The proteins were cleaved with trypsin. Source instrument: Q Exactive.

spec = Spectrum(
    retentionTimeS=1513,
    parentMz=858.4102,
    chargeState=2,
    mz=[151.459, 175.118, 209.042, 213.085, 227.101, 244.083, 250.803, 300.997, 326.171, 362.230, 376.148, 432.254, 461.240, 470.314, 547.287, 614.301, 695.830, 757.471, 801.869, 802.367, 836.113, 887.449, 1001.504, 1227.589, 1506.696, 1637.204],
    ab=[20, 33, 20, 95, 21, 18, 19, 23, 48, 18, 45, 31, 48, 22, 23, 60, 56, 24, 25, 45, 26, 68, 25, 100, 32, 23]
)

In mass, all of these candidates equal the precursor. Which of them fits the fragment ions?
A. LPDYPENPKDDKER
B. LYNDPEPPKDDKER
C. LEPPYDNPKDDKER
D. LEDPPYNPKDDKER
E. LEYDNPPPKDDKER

A, which is LPDYPENPKDDKER. Matches among the b and y ions: 10 for A, 5 for B, 6 for C, 6 for D and 5 for E.

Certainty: almost certain, 99%
Ion assignments: y1 at 175.118 | internal PD at 213.085 | internal PE at 227.101 | b3 at 326.171 | internal PDY at 376.148 | y3 at 432.254 | y4 at 547.287 | y10 2+ at 614.301 | y11 2+ at 695.830 | y13 2+ at 801.869 | y13 2+ iso1 at 802.367 | y7 at 887.449 | y8 at 1001.504 | y10 at 1227.589